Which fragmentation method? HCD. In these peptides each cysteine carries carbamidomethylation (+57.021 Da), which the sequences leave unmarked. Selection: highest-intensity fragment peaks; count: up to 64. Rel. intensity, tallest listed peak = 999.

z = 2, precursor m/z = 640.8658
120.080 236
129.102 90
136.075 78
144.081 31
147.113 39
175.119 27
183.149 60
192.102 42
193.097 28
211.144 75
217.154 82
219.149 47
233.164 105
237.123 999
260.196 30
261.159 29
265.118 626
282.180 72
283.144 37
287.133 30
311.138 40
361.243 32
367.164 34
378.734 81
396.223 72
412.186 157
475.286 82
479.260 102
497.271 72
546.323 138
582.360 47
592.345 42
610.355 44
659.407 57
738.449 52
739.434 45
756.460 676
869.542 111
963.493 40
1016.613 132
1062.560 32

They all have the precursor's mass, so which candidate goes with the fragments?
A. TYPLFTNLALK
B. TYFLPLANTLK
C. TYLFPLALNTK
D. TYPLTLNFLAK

Candidate B: TYFLPLANTLK.

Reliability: 99%
Peaks accounted for: {"a2": 237.123, "y7": 756.460, "b2": 265.118, "immonium F": 120.080, "b3": 412.186, "y5": 546.323, "y9": 1016.613, "y8": 869.542, "int(FL-CO)": 233.164, "y1-H2O": 129.102, "y4": 475.286, "y7^2+": 378.734, "immonium Y": 136.075, "int(LP)": 211.144, "int(PLAN)": 396.223, "int(PLANT)": 497.271, "int(PLA)": 282.180, "int(LP-CO)": 183.149, "y6": 659.407, "y7-H2O": 738.449, "y7-NH3": 739.434, "int(PLANTL)": 610.355, "int(YF)": 311.138, "y1": 147.113, "int(YF-CO)": 283.144, "y3": 361.243, "int(ANT)": 287.133, "y2": 260.196, "int(FL)": 261.159}